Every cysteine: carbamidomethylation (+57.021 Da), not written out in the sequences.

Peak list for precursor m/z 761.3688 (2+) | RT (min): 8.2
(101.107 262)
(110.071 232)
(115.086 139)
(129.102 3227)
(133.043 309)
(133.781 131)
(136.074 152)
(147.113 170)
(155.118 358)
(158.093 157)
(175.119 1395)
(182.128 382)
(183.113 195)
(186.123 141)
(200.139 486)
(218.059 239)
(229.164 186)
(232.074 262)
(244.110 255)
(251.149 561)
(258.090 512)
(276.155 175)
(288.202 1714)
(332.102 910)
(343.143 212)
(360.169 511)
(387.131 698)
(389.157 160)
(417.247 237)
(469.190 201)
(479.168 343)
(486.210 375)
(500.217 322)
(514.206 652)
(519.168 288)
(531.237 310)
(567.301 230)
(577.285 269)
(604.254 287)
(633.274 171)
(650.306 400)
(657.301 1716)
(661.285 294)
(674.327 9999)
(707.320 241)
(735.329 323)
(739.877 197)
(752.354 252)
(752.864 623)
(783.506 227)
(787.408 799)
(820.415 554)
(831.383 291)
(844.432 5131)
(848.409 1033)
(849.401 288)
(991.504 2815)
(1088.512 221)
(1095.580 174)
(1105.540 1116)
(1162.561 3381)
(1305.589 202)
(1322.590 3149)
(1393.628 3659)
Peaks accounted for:
y5 674.327
y7 844.432
y12 1393.628
y10 1162.561
y11 1322.590
y8 991.504
y5-NH3 657.301
y2 288.202
y1 175.119
y9 1105.540
b8 848.409
internal CGN 332.102
y6 787.408
internal PCE 387.131
b5-NH3 514.206
p-NH3 2+ 752.864
a8 820.415
internal PC 258.090
b3 360.169
b2 200.139
b2-H2O 182.128
internal CGNF 479.168
b7 735.329
internal IPCE 500.217
b5 531.237
imm(C(cam)) 133.043
b6-NH3 661.285
b8-NH3 831.383
y4 577.285
a1 101.107
internal AC 232.074
p-H2O 2+ 752.354
internal CG 218.059
y3 417.247
y9-NH3 1088.512
b3-NH3 343.143
y11-NH3 1305.589
b2-NH3 183.113
y1-NH3 158.093
Sequence: KACGNFGIPCELR
Est. probability: 99%
Other possibilities: nothing close
Modified residues: only the fixed ones | Elemental formula: C64H104N20O19S2 | Error: +0.2 ppm | Intensity explained: 84% | Neutral mass: 1520.723 Da

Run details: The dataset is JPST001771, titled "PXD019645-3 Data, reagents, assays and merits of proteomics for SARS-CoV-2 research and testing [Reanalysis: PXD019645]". Experimental condition: material: cells. enzyme=trypsin. Run on Orbitrap Fusion Lumos.